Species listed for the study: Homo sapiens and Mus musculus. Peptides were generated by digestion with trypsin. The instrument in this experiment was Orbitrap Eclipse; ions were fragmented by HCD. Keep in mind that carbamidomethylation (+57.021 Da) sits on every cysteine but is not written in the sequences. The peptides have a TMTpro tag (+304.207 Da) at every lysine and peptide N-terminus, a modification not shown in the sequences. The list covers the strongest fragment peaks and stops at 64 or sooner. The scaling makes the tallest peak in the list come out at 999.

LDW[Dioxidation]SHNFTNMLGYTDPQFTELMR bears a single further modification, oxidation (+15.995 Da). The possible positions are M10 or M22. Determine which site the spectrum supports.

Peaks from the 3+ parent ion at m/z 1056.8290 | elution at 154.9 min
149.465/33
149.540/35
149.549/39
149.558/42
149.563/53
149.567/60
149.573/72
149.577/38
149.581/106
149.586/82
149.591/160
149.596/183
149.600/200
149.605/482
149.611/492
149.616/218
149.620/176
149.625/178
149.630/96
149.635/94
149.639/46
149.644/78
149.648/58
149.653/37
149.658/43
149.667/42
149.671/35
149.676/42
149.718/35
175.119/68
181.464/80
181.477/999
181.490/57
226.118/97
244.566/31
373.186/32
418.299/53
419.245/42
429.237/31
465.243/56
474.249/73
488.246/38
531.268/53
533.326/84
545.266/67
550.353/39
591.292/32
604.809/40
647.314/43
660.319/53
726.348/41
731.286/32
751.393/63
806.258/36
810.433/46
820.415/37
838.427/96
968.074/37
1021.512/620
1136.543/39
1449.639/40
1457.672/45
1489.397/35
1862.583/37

Supporting ion data: y3 at 419.245, y8 at 1021.512 and y12 at 1457.672. Fit: M10, not M22. M10 is the modified position, so the peptide reads LDW[Dioxidation]SHNFTNM[Oxidation]LGYTDPQFTELMR.

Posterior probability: 0.90
Ion assignments: 175.119 -> y1, 373.186 -> int PQF, 418.299 -> b1, 419.245 -> y3, 488.246 -> b5^2, 533.326 -> b2, 545.266 -> b6^2, 660.319 -> b8-H2O^2, 726.348 -> b9^2, 751.393 -> b3, 810.433 -> a4, 820.415 -> b4-H2O, 838.427 -> b4, 1021.512 -> y8, 1136.543 -> y9, 1457.672 -> y12